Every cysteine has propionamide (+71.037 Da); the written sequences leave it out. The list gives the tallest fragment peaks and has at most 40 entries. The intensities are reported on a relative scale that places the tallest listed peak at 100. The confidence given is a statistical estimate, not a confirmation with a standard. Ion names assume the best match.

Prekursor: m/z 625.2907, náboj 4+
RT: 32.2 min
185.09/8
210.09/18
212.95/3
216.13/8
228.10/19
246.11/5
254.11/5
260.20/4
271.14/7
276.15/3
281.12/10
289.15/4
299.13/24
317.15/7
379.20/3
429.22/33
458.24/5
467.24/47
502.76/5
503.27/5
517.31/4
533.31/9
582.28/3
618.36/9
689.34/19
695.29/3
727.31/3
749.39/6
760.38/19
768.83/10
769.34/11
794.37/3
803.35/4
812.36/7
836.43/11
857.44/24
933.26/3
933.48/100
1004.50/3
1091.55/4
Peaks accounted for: 429.22: y8++, 857.44: y8, 228.10: int. GTS-H2O, 760.38: y7, 689.34: y6, 216.13: b2, 812.36: b16-H2O++, 246.11: int. GTS, 695.29: b6, 727.31: b14++, 794.37: b7, 276.15: y2, 379.20: b3
Best match: SKYDSNVSGHSSFGTSPAADNLEK (prob. 90%)
Molecular formula: C105H160N30O41; Source protein: OCIA domain-containing protein 1 (Ociad1, Q5E948); Organism: Bos taurus; Neutral mass: 2497.134 Da

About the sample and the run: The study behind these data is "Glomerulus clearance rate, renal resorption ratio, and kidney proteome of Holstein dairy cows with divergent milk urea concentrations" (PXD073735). Material from Bos taurus was analysed. Conditions of this sample: strain: German Holstein; material: kidney cortex and medulla; medium: total mixed ration, 15% crude protein. The sample was digested using trypsin. For these measurements the instrument was Q Exactive HF.